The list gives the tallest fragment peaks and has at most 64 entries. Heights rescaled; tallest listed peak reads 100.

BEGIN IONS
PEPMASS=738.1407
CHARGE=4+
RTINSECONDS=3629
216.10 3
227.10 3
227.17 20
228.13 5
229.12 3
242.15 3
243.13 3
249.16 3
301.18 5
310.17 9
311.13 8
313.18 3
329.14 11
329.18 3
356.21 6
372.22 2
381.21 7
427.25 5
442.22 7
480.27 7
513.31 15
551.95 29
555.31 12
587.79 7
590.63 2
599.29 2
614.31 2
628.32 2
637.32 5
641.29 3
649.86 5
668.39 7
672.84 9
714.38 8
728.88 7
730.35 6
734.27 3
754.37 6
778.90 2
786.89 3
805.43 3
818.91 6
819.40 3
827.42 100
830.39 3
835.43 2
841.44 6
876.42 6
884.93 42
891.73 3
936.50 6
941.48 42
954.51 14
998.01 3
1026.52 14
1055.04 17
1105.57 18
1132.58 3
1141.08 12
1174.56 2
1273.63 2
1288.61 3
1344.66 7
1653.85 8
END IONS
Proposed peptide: LLEAQIATGGIIDPEESHRLPVEVAYK with an M+1 precursor (confidence 90%)
Calculated monoisotopic mass: 2947.5655 Da; Protein: Plectin (PLEC, Q15149); Protein's organism: Homo sapiens
Matched peaks: 310.17 y2, 381.21 y3, 480.27 y4, 805.43 y7, 649.86 y11^2, 714.38 y12^2, 778.90 y13^2, 1653.85 y14, 827.42 y14^2, 551.95 y14^3, 884.93 y15^2, 941.48 y16^2, 998.01 y17^2, 1026.52 y18^2, 1055.04 y19^2, 1105.57 y20^2, 1141.08 y21^2, 841.44 y23^3, 227.17 b2, 356.21 b3, 427.25 b4, 555.31 b5, 668.39 b6, 954.51 b10, 818.91 y14-NH3^2, 876.42 y15-NH3^2, 1132.58 y21-NH3^2, 936.50 b10-H2O, 216.10 int. TGG, 227.10 int. PE, 228.13 int. GGI, 229.12 int. ID, 242.15 int. QI, 243.13 int. LE, 311.13 int. EAQ-H2O, 313.18 int. AQI, 329.14 int. EAQ, 329.18 int. TGGI, 442.22 int. LEAQ

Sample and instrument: Sample from Homo sapiens. Lysis, acetone precipitation, two-step trypsin digestion; some samples high-pH fractionated; nano-LC (100 cm column, 3 h gradient) on Orbitrap, data-dependent HCD; MaxQuant SILAC (13C6 Arg/Lys) quantification. Sample conditions: strain: HCA2-hTert; material: primary fibroblasts; genotype: wild type; treatment: heavy SILAC labeling (13C6 Arg, 13C6 Lys); time: 4 days of labeling; medium: SILAC MEM with 15% dialyzed FBS; setting: confluent quiescent culture; fraction: 5. Proteins were digested with trypsin. Fragmentation: HCD.